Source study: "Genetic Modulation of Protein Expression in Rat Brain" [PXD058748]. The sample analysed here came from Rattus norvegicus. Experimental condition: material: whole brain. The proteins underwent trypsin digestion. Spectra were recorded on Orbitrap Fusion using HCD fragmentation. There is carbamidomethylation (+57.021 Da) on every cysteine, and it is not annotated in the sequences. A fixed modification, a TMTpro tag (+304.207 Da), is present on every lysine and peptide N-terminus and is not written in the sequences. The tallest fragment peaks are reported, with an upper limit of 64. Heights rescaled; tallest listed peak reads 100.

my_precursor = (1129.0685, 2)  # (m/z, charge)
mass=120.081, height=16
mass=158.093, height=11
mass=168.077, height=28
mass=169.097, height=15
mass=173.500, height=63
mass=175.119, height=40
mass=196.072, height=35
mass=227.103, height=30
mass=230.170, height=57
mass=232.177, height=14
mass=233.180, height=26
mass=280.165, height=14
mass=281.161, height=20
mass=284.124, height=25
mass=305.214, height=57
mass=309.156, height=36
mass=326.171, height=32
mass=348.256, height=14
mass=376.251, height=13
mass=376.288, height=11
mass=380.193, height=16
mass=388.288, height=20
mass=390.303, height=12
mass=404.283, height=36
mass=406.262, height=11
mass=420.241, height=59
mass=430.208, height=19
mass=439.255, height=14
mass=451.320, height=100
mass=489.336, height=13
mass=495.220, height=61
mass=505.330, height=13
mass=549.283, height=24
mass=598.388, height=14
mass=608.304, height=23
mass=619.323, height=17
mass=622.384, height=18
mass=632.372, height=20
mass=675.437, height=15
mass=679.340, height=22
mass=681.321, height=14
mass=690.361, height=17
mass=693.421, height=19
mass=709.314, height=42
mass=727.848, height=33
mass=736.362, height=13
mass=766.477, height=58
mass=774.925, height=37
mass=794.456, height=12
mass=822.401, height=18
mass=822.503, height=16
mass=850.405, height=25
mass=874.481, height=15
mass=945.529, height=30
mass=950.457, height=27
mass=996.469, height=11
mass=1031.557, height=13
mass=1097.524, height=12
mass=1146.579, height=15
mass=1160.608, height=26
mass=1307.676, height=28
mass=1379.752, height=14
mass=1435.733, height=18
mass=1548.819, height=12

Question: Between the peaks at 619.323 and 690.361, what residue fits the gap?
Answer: Peak-to-peak difference 71.038; matches alanine (A), residue mass 71.037.

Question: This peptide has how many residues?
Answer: Number of residues: 17.

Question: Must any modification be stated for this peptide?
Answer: No, none.

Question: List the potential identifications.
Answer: DECLQFTANALALAMER, firm, 99%

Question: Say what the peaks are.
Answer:
y1 175.119
y5 619.323
y6 690.361
y8 874.481
y11 1160.608
y12 1307.676
y13 1435.733
y14 1548.819
b1 420.241
b2 549.283
b3 709.314
b4 822.401
b5 950.457
b6 1097.524
y1-NH3 158.093
a3 681.321
imm F 120.081
tag ion 305.214

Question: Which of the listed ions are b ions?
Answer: b1, b2, b3, b4, b5 and b6.

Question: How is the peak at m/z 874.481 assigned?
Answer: For m/z 874.481, the assignment is y8: the last 8 residues (ALALAMER), charge 1+.

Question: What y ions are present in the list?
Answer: y1, y5, y6, y8, y11, y12, y13 and y14.

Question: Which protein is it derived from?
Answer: Proteasome subunit beta type-6 (Psmb6, P28073), residues 183 to 199 (shared; other genes: 1).